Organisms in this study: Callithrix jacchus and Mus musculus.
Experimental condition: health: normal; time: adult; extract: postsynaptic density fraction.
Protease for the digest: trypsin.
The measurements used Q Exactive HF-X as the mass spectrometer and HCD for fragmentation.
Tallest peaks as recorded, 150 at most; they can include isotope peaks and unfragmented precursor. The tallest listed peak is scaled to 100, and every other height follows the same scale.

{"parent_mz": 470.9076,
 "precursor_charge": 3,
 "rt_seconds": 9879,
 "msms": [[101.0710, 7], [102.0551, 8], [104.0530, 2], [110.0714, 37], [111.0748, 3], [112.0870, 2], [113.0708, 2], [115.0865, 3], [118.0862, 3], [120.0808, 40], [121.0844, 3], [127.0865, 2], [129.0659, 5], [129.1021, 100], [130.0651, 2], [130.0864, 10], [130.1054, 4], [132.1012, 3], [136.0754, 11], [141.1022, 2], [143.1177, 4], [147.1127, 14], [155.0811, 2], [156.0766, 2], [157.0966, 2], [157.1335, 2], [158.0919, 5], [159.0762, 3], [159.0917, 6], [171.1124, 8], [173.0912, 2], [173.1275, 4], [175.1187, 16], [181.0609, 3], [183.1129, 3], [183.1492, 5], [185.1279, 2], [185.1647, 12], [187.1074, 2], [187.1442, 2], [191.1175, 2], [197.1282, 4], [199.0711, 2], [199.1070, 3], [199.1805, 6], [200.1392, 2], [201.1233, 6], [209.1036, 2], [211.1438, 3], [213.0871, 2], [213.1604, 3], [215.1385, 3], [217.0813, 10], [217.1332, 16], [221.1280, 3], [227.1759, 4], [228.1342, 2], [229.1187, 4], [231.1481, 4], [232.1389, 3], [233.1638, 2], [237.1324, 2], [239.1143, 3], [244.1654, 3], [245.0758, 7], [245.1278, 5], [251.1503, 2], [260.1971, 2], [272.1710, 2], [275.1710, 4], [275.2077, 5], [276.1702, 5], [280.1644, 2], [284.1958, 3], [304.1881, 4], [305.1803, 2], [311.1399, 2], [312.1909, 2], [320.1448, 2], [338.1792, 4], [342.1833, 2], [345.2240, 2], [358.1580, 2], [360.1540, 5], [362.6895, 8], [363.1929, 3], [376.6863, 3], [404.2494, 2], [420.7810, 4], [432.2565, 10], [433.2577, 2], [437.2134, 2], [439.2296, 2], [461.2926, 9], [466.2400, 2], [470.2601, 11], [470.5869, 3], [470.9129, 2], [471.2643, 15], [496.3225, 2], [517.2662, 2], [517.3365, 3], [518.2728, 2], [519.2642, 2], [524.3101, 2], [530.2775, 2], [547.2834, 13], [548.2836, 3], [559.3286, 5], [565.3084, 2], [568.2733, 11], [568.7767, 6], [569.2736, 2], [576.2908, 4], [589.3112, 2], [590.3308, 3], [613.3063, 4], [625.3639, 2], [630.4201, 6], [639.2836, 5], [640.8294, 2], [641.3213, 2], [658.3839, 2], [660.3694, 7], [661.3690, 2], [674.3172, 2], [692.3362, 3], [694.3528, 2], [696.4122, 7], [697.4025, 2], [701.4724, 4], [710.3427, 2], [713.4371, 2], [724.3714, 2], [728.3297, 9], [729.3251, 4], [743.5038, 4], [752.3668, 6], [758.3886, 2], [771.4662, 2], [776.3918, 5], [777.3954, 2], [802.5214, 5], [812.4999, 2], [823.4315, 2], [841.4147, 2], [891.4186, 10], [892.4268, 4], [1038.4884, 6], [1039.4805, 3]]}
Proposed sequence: FKPFDGEEWKK (almost certain)
Modified residues: none
Formula: C68H95N15O18
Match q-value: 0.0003
Observed mass: 1409.701 Da
Cleavage: one end was not made by the enzyme
Order not shown by the fragments: F1-K2
Ion assignments:
ion	m/z
y1	147.11
y2	275.21
y3^2+	231.15
y4	590.33
y6	776.39
y7	891.42
y8	1038.49
y9^2+	568.27
b2	276.17
b6	692.34
y1-H2O	129.10
y1-NH3	130.09
y6-H2O	758.39
a3	345.22
internal-PFD	360.15
imm E	102.06
imm F	120.08
imm W	159.09
imm F isotope	121.08
y1-H2O isotope	130.11
y9^2+ isotope	568.78
y9^2+ 2nd isotope	569.27
y6 isotope	777.40
y7 isotope	892.43